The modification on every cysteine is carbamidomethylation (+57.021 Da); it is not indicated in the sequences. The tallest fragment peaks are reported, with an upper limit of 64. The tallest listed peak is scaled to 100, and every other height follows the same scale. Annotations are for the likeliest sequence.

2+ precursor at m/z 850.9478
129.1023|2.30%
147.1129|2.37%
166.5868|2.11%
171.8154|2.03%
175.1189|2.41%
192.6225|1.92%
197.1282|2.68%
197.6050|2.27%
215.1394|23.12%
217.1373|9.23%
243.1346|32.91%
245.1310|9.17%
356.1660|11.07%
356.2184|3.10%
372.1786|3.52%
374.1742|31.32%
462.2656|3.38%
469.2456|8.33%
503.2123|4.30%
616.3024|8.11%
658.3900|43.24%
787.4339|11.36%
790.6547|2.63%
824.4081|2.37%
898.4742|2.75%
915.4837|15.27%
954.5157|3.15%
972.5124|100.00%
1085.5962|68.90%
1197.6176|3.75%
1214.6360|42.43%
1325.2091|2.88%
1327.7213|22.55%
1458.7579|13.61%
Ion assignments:
175.1189	y1 +R
462.2656	y4 +SLS
658.3900	y6 +PV
787.4339	y7 +E
915.4837	y8 +Q
972.5124	y9 +G
1085.5962	y10 +I
1214.6360	y11 +E
1327.7213	y12 +L
1458.7579	y13 +M
243.1346	b2 +EI
374.1742	b3 +M
616.3024	b5 +LE
898.4742	y8-NH3
1197.6176	y11-NH3
356.1660	b3-H2O
469.2456	b4-H2O
215.1394	a2
197.1282	internal PV
217.1373	internal IM-CO
245.1310	internal IM
356.2184	internal LEI
Peptide call: EIMLEIGQEPVSLSR
Confidence: firm
Cleavages seen: 10 of 14
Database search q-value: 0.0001
Species: Trichoplusia ni
Measured neutral mass: 1699.881 Da
Order not fixed by the main ion series: E1-I2, P10-V11, S12-S14

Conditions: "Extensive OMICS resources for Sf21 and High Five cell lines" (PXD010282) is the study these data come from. Species in the dataset: Spodoptera frugiperda and Trichoplusia ni. Sample details: strain: High Five; material: cells; extract: tryptic peptides, high pH reversed-phase prefractionated; method: MaxQuant Andromeda peak list, HCD FTMS. Proteolysis: trypsin. The peak lists were processed by MaxQuant, which moves fragments of known charge to their 1+ m/z.